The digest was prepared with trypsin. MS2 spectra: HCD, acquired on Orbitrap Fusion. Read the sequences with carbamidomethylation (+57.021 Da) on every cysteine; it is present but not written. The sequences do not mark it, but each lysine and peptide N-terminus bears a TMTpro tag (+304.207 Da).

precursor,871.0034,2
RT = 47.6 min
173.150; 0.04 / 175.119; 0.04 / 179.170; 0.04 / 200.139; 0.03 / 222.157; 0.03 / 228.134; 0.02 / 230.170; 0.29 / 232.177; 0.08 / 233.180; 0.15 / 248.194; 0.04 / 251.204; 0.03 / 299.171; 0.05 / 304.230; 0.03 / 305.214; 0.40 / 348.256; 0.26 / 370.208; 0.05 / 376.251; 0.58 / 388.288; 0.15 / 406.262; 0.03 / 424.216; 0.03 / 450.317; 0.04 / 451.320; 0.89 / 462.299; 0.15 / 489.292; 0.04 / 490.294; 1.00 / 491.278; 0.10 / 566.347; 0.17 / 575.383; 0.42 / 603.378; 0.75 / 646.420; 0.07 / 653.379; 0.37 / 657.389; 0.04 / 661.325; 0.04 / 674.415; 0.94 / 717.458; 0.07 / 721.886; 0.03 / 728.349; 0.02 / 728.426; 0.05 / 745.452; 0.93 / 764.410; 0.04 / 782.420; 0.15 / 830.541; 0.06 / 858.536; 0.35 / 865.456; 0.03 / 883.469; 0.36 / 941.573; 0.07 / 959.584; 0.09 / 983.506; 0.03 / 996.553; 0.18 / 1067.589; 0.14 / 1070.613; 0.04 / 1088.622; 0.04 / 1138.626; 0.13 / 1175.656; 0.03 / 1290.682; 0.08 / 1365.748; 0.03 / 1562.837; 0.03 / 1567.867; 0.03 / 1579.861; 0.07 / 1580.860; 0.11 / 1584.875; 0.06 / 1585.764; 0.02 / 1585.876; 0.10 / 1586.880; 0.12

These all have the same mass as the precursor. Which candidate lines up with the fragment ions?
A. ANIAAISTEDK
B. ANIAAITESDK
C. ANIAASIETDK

B - ANIAAITESDK. b and y ions matched: 15 for A, 19 for B and 13 for C.

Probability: 0.99
Interpreted peaks: 200.14 = internal NI-CO | 228.13 = internal NI | 299.17 = internal NIA | 305.21 = intact tag | 348.26 = a1 | 370.21 = internal NIAA | 376.25 = b1 | 451.32 = y1 | 462.30 = a2 | 490.29 = b2 | 566.35 = y2 | 575.38 = a3 | 603.38 = b3 | 646.42 = a4 | 653.38 = y3 | 657.39 = b4-NH3 | 674.42 = b4 | 717.46 = a5 | 728.43 = b5-NH3 | 745.45 = b5 | 764.41 = y4-H2O | 782.42 = y4 | 830.54 = a6 | 858.54 = b6 | 865.46 = y5-H2O | 883.47 = y5 | 941.57 = b7-H2O | 959.58 = b7 | 996.55 = y6 | 1067.59 = y7 | 1070.61 = b8-H2O | 1088.62 = b8 | 1138.63 = y8 | 1175.66 = b9 | 1290.68 = b10 | 1365.75 = y10